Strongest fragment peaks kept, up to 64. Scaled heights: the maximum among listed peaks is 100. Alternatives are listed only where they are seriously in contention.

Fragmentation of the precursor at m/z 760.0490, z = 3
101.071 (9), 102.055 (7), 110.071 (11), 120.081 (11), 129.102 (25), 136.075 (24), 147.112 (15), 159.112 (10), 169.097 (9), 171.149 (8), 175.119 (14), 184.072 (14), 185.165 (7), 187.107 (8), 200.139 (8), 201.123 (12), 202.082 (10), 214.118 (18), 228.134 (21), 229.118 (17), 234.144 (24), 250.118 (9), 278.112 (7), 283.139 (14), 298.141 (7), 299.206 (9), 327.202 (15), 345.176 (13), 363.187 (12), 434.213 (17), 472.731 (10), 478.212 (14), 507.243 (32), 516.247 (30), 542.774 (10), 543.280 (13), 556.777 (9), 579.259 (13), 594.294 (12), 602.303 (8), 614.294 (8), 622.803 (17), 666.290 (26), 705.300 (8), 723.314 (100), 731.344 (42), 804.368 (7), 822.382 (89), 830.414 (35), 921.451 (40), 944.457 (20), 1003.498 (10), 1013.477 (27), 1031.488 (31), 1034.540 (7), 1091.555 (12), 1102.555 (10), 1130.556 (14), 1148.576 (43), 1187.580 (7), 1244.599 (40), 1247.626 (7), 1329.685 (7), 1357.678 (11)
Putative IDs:
1. NYRPAEVNSVGGLVVGSTDESK	high
Chemical formula: C96H156N28O36
Theoretical neutral mass: 2277.1237 Da
Order taken from the database: N1-Y2, P4-A5
Assignments:
ion	m/z
y1	147.11
y2	234.14
y3	363.19
y4	478.21
y5	579.26
y6	666.29
y7	723.31
y8	822.38
y9	921.45
y10	1034.54
y11	1091.56
y12	1148.58
b2	278.11
b3	434.21
b5	602.30
b6	731.34
b7	830.41
b8	944.46
b8++	472.73
b9	1031.49
b9++	516.25
b10	1130.56
b11	1187.58
b11++	594.29
b12	1244.60
b12++	622.80
b13	1357.68
y1-H2O	129.10
y3-H2O	345.18
y7-H2O	705.30
y8-H2O	804.37
b9-H2O	1013.48
b9-H2O++	507.24
b10-H2O++	556.78
b12-NH3++	614.29
a2	250.12
a9	1003.50
a10	1102.56
a13	1329.69
SV-CO internal	159.11
PA internal	169.10
NS-H2O internal	184.07
SV internal	187.11
EV-CO internal	201.12
NS internal	202.08
VN internal	214.12
GGL internal	228.13
EV internal	229.12
PAE internal	298.14
VGGL internal	327.20
imm(E)	102.06
imm(Y)	136.08

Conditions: This one is from Drosophila melanogaster. Proteolysis: trypsin. Fragmentation was carried out by HCD, with Q Exactive as the instrument.